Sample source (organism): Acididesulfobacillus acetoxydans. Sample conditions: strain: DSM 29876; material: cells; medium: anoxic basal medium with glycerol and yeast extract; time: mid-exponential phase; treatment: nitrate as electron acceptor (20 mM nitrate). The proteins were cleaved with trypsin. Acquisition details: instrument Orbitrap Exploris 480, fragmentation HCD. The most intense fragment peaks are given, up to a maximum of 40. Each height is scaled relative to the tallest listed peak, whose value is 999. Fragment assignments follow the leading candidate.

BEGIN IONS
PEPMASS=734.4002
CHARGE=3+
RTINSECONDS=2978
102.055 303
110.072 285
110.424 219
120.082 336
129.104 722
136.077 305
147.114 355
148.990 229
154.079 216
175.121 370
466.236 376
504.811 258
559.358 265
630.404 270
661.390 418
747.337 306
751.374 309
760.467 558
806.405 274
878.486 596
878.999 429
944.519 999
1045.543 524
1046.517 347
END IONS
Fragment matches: 175.121 = y1 +R, 559.358 = y5, 630.404 = y6 +A, 944.519 = y9 +NEA, 747.337 = b8, 102.055 = E immonium, 120.082 = F immonium
Suggested sequence: TPGFTGADLANLVNEAALLSAR
Conf.: low, 60%